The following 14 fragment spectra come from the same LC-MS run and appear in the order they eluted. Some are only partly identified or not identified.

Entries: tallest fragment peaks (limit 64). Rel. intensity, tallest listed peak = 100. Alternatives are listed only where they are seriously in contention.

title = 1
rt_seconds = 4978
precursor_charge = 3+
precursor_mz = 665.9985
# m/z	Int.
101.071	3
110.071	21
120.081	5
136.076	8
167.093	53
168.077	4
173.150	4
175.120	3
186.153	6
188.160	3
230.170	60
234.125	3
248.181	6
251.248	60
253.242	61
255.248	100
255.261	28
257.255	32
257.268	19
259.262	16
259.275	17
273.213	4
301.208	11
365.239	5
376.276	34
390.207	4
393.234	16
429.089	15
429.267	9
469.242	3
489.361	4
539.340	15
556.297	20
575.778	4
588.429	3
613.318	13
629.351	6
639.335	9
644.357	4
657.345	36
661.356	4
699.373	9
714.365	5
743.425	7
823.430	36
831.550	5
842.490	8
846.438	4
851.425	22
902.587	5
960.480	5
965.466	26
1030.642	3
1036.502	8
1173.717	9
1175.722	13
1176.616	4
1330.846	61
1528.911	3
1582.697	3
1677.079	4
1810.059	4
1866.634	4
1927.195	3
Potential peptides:
- (+229.16)-YYTH(+57.02)NANFC(+57.02)YK(+229.16) [fair]
Peaks accounted for:
m/z 110.071: imm H
m/z 120.081: imm F
m/z 136.076: imm Y
m/z 230.170: cleaved tag
m/z 365.239: a1
m/z 376.276: y1
m/z 393.234: b1
m/z 539.340: y2
m/z 556.297: b2
m/z 575.778: b7^2
m/z 629.351: a3
m/z 639.335: b3-H2O
m/z 657.345: b3
m/z 699.373: y3
m/z 823.430: a4
m/z 846.438: y4
m/z 851.425: b4
m/z 960.480: y5
m/z 965.466: b5
m/z 1036.502: b6

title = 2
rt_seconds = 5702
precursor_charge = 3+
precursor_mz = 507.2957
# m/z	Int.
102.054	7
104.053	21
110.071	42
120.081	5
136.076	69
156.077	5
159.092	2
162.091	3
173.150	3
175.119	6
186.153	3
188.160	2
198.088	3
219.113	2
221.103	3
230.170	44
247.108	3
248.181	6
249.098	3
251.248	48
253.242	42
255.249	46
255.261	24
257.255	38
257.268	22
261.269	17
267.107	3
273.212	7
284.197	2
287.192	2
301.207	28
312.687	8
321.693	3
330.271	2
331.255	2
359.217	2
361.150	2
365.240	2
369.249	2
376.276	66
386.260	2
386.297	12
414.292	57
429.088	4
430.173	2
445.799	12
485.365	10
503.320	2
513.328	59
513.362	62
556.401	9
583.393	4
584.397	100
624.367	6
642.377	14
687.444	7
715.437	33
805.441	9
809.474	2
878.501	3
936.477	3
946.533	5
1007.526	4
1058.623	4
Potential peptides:
- (+229.16)-ALVAMYEHK(+229.16) [firm]
Modifications: a TMT 6/10/11-plex tag on the N-terminus and a TMT 6/10/11-plex tag on K9; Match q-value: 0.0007
Peaks accounted for:
m/z 102.054: imm E
m/z 104.053: imm M
m/z 110.071: imm H
m/z 136.076: imm Y
m/z 230.170: cleaved tag
m/z 249.098: int. EH-H2O
m/z 267.107: int. EH
m/z 273.212: a1
m/z 284.197: int. LVA
m/z 301.207: b1
m/z 312.687: y3-H2O^2
m/z 321.693: y3^2
m/z 376.276: y1
m/z 386.297: a2
m/z 414.292: b2
m/z 430.173: int. YEH
m/z 485.365: a3
m/z 513.362: b3
m/z 556.401: a4
m/z 584.397: b4
m/z 624.367: y3-H2O
m/z 642.377: y3
m/z 687.444: a5
m/z 715.437: b5
m/z 805.441: y4
m/z 878.501: b6
m/z 936.477: y5

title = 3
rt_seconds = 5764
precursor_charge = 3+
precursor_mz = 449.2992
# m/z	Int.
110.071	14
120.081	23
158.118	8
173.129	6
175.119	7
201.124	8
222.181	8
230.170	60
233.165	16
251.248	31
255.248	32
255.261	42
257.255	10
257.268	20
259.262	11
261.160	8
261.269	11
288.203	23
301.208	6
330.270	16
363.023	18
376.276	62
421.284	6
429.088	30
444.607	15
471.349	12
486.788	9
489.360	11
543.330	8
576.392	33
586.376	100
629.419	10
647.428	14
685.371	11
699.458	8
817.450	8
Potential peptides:
- K(+229.16)LDLASLK(+229.16) [good]
- (+229.16)-KLDLASLK(+229.16) [speculative]
These differ only in where the modification sits.
Modifications: a TMT 6/10/11-plex tag on K1 and a TMT 6/10/11-plex tag on K8; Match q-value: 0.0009
Peaks accounted for for the leading candidate:
m/z 230.170: cleaved tag
m/z 330.270: a1
m/z 376.276: y1
m/z 471.349: b2
m/z 489.360: y2
m/z 576.392: y3
m/z 586.376: b3
m/z 629.419: y4-H2O
m/z 647.428: y4
m/z 699.458: b4

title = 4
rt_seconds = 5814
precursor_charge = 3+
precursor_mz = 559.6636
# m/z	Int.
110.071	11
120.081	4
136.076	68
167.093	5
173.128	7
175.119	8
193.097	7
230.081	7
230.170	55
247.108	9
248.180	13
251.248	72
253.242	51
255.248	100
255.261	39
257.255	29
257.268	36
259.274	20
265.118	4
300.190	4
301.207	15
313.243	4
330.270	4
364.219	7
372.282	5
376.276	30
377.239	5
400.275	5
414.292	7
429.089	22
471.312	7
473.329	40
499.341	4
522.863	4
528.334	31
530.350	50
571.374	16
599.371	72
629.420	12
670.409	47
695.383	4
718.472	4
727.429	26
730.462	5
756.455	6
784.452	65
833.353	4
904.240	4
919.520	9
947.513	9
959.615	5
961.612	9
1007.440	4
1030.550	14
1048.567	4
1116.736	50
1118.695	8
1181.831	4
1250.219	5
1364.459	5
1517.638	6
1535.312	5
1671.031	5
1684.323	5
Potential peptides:
- (+229.16)-ALGGAAGGYTVGPK(+229.16) [firm]
Modifications: a TMT 6/10/11-plex tag on the N-terminus and a TMT 6/10/11-plex tag on K14; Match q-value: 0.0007
Peaks accounted for:
m/z 136.076: imm Y
m/z 230.170: cleaved tag
m/z 247.108: int. YT-H2O
m/z 265.118: int. YT
m/z 301.207: b1
m/z 376.276: y1
m/z 414.292: b2
m/z 471.312: b3
m/z 473.329: y2
m/z 528.334: b4
m/z 530.350: y3
m/z 571.374: a5
m/z 599.371: b5
m/z 629.420: y4
m/z 670.409: b6
m/z 727.429: b7
m/z 730.462: y5
m/z 756.455: a8
m/z 784.452: b8
m/z 919.520: a9
m/z 947.513: b9
m/z 1030.550: b10-H2O
m/z 1048.567: b10

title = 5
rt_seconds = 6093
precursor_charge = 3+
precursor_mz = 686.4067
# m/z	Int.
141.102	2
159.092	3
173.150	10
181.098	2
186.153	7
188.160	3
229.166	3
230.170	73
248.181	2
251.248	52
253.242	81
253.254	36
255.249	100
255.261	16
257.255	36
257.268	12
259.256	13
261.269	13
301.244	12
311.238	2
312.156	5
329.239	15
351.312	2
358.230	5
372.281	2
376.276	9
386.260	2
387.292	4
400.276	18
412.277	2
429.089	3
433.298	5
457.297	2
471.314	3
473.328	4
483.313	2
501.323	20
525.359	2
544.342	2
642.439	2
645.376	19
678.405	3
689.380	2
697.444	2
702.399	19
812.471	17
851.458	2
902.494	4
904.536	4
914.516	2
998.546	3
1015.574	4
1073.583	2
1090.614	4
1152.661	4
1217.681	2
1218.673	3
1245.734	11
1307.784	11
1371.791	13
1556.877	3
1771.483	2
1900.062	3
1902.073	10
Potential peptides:
- (+229.16)-VATPVDWK(+229.16)PGD(+57.02)K(+229.16) [fair]
Peaks accounted for:
m/z 159.092: imm W
m/z 230.170: cleaved tag
m/z 301.244: a1
m/z 329.239: b1
m/z 372.281: a2
m/z 376.276: y1
m/z 400.276: b2
m/z 473.328: a3
m/z 483.313: b3-H2O
m/z 501.323: b3
m/z 678.405: b8^2
m/z 697.444: b5
m/z 702.399: y4
m/z 812.471: b6
m/z 998.546: b7
m/z 1245.734: y6
m/z 1556.877: y9

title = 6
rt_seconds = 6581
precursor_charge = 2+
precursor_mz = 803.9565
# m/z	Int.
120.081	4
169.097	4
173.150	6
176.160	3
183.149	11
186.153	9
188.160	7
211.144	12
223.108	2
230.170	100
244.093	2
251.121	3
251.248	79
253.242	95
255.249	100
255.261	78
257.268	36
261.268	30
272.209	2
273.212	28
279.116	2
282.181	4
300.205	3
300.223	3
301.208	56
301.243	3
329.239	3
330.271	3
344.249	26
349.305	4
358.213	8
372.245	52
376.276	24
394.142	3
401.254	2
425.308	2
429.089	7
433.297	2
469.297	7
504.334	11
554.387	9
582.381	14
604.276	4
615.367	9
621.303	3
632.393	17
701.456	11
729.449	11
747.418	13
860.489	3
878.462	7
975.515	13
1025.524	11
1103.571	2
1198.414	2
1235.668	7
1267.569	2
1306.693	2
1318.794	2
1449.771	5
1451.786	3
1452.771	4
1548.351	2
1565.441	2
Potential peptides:
- (+229.16)-AAPIFMDQQK(+229.16) [firm]
Modifications: a TMT 6/10/11-plex tag on the N-terminus and a TMT 6/10/11-plex tag on K10; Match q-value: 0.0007
Peaks accounted for:
m/z 120.081: imm F
m/z 230.170: cleaved tag
m/z 273.212: a1
m/z 282.181: int. API
m/z 301.208: b1
m/z 344.249: a2
m/z 358.213: int. PIF
m/z 372.245: b2
m/z 376.276: y1
m/z 394.142: int. FMD
m/z 469.297: b3
m/z 504.334: y2
m/z 554.387: a4
m/z 582.381: b4
m/z 604.276: int. PIFMD
m/z 615.367: y3-NH3
m/z 632.393: y3
m/z 701.456: a5
m/z 729.449: b5
m/z 747.418: y4
m/z 860.489: b6
m/z 878.462: y5
m/z 975.515: b7
m/z 1025.524: y6
m/z 1103.571: b8
m/z 1235.668: y8
m/z 1306.693: y9

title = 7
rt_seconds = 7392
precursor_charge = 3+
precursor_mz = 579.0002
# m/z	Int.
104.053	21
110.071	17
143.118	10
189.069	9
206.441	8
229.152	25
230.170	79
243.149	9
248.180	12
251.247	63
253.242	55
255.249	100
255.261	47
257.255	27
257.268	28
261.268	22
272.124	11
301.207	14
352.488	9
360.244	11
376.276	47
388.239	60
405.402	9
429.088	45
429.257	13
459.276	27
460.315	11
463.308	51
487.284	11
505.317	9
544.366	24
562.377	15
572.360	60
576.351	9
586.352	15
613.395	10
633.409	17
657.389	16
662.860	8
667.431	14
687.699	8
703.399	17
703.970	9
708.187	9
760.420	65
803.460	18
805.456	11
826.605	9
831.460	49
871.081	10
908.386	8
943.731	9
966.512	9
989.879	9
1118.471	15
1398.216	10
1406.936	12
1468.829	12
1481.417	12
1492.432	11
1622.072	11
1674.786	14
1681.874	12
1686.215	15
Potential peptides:
- (+229.16)-GATIMGAVGDAVSK(+229.16) [firm]
Modifications: a TMT 6/10/11-plex tag on the N-terminus and a TMT 6/10/11-plex tag on K14; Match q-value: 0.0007
Peaks accounted for:
m/z 104.053: imm M
m/z 230.170: cleaved tag
m/z 272.124: int. VGD
m/z 376.276: y1
m/z 459.276: b3
m/z 463.308: y2
m/z 544.366: y3-H2O
m/z 562.377: y3
m/z 572.360: b4
m/z 633.409: y4
m/z 703.399: b5
m/z 760.420: b6
m/z 803.460: a7
m/z 805.456: y6
m/z 831.460: b7

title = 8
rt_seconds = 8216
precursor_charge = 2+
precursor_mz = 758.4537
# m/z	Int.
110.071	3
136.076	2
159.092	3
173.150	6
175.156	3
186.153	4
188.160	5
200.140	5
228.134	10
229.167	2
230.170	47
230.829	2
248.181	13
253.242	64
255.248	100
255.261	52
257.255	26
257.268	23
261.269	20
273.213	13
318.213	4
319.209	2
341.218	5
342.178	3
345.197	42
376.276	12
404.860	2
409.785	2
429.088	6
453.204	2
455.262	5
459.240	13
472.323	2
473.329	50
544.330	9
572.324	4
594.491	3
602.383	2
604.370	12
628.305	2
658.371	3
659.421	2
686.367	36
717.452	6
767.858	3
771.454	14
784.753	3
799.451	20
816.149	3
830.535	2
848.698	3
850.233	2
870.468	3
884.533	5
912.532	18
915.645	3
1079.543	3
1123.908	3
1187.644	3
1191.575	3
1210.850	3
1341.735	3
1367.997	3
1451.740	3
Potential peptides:
- (+229.16)-N(+0.98)NLNLLMPK(+229.16) [firm]
Modifications: a TMT 6/10/11-plex tag on the N-terminus, deamidation on N1 and a TMT 6/10/11-plex tag on K9; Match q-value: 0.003
Peaks accounted for:
m/z 230.170: cleaved tag
m/z 341.218: int. LNL
m/z 342.178: int. NLN
m/z 345.197: b1
m/z 376.276: y1
m/z 455.262: int. NLNL
m/z 459.240: b2
m/z 473.329: y2
m/z 544.330: a3
m/z 572.324: b3
m/z 604.370: y3
m/z 658.371: a4
m/z 686.367: b4
m/z 717.452: y4
m/z 771.454: a5
m/z 799.451: b5
m/z 830.535: y5
m/z 912.532: b6

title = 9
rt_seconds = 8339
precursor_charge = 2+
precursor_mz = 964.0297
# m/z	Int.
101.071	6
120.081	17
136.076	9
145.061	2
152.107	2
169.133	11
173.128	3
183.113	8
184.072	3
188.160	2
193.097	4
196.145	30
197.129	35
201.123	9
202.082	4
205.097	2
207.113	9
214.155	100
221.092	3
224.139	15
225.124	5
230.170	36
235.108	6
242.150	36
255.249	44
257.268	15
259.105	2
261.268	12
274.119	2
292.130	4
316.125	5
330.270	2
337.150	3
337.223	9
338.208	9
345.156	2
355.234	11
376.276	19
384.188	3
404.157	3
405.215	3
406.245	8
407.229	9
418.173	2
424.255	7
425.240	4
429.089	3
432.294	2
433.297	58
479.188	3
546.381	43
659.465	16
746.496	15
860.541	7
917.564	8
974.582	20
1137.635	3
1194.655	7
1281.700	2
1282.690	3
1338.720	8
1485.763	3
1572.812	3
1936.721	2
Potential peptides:
- QILSFGSGYGGNSLLGK(+229.16) [firm]
Modifications: a TMT 6/10/11-plex tag on K17; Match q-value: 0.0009
Peaks accounted for:
m/z 101.071: a1
m/z 120.081: imm F
m/z 136.076: imm Y
m/z 145.061: int. GS
m/z 173.128: int. LS-CO
m/z 183.113: int. LS-H2O
m/z 184.072: int. NS-H2O
m/z 193.097: int. GY-CO
m/z 201.123: int. LS
m/z 202.082: int. NS
m/z 205.097: int. FG
m/z 207.113: int. SF-CO
m/z 214.155: a2
m/z 221.092: int. GY
m/z 224.139: b2-H2O
m/z 225.124: b2-NH3
m/z 230.170: cleaved tag
m/z 235.108: int. SF
m/z 242.150: b2
m/z 259.105: int. GNS
m/z 274.119: int. SFG-H2O
m/z 292.130: int. SFG
m/z 316.125: int. GGNS
m/z 337.223: b3-H2O
m/z 338.208: b3-NH3
m/z 355.234: b3
m/z 376.276: y1
m/z 405.215: int. LSFG
m/z 424.255: b4-H2O
m/z 425.240: b4-NH3
m/z 433.297: y2
m/z 546.381: y3
m/z 659.465: y4
m/z 746.496: y5
m/z 860.541: y6
m/z 917.564: y7
m/z 974.582: y8
m/z 1137.635: y9
m/z 1281.700: y11
m/z 1338.720: y12
m/z 1572.812: y14

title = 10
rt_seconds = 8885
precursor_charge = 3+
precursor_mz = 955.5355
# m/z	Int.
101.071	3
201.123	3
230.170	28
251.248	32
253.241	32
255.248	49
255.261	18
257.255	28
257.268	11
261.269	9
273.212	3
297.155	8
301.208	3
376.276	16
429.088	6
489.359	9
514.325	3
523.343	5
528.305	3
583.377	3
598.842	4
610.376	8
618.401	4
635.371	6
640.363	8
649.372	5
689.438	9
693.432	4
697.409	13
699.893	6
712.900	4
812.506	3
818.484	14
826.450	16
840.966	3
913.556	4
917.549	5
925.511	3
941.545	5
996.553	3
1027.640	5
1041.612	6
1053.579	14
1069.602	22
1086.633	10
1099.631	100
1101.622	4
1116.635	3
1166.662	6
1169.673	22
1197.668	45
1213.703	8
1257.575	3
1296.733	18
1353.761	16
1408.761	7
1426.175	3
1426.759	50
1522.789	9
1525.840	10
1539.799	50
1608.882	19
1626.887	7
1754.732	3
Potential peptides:
- (+229.16)-RLTPLSSDPTEVTAIGAVESSFK(+229.16) selected as M+1 [firm]
Modifications: a TMT 6/10/11-plex tag on the N-terminus and a TMT 6/10/11-plex tag on K23; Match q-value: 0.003
Peaks accounted for:
m/z 230.170: cleaved tag
m/z 376.276: y1
m/z 523.343: y2
m/z 583.377: b3-NH3
m/z 598.842: b9^2
m/z 610.376: y3
m/z 640.363: b10-H2O^2
m/z 649.372: b10^2
m/z 697.409: y4
m/z 826.450: y5
m/z 925.511: y6
m/z 996.553: y7
m/z 1053.579: y8
m/z 1099.631: b8
m/z 1166.662: y9
m/z 1408.761: b11-H2O
m/z 1525.840: b12
m/z 1608.882: b13-H2O
m/z 1626.887: b13

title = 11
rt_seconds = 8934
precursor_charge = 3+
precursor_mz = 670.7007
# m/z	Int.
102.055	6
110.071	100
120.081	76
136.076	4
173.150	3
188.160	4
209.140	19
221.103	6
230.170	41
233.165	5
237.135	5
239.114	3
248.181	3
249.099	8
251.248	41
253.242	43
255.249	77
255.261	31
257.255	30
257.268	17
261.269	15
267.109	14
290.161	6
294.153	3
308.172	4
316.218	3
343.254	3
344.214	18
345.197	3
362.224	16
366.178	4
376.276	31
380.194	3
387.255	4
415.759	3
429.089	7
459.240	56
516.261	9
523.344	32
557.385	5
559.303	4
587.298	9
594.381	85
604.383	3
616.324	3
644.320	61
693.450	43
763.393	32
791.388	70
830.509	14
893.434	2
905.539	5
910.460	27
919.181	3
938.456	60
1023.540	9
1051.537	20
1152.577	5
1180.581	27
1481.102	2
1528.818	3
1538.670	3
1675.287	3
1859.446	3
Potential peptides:
- (+229.16)-NN(+0.98)GAGFFLEHVAFK(+229.16) [good]
- (+229.16)-N(+0.98)NGAGFFLEHVAFK(+229.16) [speculative]
These differ only in where the modification sits.
Modifications: a TMT 6/10/11-plex tag on the N-terminus, deamidation on N2 and a TMT 6/10/11-plex tag on K14; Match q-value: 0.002
Peaks accounted for for the leading candidate:
m/z 102.055: imm E
m/z 110.071: imm H
m/z 120.081: imm F
m/z 209.140: int. HV-CO
m/z 230.170: cleaved tag
m/z 237.135: int. HV
m/z 239.114: int. EH-CO
m/z 249.099: int. EH-H2O
m/z 267.109: int. EH
m/z 308.172: int. HVA
m/z 316.218: a1
m/z 344.214: b1
m/z 366.178: int. EHV
m/z 376.276: y1
m/z 380.194: int. LEH
m/z 415.759: y5^2
m/z 459.240: b2
m/z 516.261: b3
m/z 523.344: y2
m/z 559.303: a4
m/z 587.298: b4
m/z 594.381: y3
m/z 616.324: a5
m/z 644.320: b5
m/z 693.450: y4
m/z 763.393: a6
m/z 791.388: b6
m/z 830.509: y5
m/z 910.460: a7
m/z 938.456: b7
m/z 1023.540: a8
m/z 1051.537: b8
m/z 1180.581: b9

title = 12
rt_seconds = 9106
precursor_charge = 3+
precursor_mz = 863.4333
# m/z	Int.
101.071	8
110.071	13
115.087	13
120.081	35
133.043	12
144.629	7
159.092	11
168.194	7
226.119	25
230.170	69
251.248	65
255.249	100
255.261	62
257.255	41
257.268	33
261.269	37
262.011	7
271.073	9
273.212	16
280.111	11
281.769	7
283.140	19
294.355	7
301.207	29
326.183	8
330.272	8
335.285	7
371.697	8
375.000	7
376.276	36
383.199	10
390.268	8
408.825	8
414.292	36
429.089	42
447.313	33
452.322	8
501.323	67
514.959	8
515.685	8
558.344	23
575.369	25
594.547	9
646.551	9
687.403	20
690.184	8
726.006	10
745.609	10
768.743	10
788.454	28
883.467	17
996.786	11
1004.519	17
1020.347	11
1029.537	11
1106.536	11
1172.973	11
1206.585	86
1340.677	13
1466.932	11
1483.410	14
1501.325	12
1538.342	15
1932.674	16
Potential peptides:
- (+229.16)-ALSWTTDSDPQGAFC(+57.02)FQAK(+229.16) [firm]
Modifications: a TMT 6/10/11-plex tag on the N-terminus, carbamidomethylation on C15 and a TMT 6/10/11-plex tag on K19; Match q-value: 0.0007
Peaks accounted for:
m/z 101.071: imm Q
m/z 120.081: imm F
m/z 133.043: imm C(cam)
m/z 159.092: imm W
m/z 230.170: cleaved tag
m/z 273.212: a1
m/z 283.140: int. PQG
m/z 301.207: b1
m/z 376.276: y1
m/z 414.292: b2
m/z 447.313: y2
m/z 501.323: b3
m/z 558.344: y3-NH3
m/z 575.369: y3
m/z 687.403: b4
m/z 788.454: b5
m/z 1004.519: b7
m/z 1029.537: y6
m/z 1206.585: b9

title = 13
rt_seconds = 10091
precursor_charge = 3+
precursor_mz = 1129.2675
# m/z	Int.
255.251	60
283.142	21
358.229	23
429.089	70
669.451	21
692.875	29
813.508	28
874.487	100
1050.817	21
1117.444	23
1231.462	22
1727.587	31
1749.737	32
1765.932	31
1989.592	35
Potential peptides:
- (+229.16)-QVVLGSSSGPGQGLLVNSWMGDIPEQSGK(+229.16) [tentative]
Peaks accounted for:
m/z 283.142: int. PGQ
m/z 358.229: b1
m/z 669.451: b4
m/z 813.508: b6
m/z 874.487: y6

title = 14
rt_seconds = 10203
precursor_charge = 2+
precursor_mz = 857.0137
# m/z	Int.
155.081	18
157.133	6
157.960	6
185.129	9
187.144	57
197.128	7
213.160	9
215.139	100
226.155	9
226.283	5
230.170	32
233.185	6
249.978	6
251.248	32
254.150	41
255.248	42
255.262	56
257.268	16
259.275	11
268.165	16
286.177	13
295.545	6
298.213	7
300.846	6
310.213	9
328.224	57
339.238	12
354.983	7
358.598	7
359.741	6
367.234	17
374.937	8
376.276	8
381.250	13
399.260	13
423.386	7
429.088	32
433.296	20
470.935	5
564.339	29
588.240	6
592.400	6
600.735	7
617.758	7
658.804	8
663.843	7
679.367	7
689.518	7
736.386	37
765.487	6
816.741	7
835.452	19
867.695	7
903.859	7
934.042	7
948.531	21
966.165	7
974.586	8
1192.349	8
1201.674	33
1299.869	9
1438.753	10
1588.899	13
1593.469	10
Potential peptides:
- TLLALPGVLVGDMGK(+229.16) [firm]
Modifications: a TMT 6/10/11-plex tag on K15; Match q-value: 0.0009
Peaks accounted for:
m/z 155.081: int. PG
m/z 157.133: int. LA-CO
m/z 185.129: int. LA
m/z 187.144: a2
m/z 197.128: b2-H2O
m/z 213.160: int. VL
m/z 215.139: b2
m/z 230.170: cleaved tag
m/z 254.150: int. PGV
m/z 268.165: int. LPG
m/z 298.213: int. LLA
m/z 310.213: b3-H2O
m/z 328.224: b3
m/z 367.234: int. LPGV
m/z 376.276: y1
m/z 381.250: b4-H2O
m/z 399.260: b4
m/z 433.296: y2
m/z 564.339: y3
m/z 679.367: y4
m/z 736.386: y5
m/z 765.487: b8
m/z 835.452: y6
m/z 948.531: y7
m/z 1201.674: y10

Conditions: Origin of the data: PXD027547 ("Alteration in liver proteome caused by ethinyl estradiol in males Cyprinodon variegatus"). Taxonomy: Cyprinodon variegatus. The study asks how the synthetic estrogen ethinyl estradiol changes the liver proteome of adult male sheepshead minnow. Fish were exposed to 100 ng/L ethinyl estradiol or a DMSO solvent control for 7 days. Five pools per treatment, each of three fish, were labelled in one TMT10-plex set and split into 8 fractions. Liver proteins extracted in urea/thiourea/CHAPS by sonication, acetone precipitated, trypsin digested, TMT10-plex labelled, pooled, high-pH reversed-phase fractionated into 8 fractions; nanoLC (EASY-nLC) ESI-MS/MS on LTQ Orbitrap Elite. Enzyme: trypsin. MS/MS acquired on LTQ Orbitrap Elite.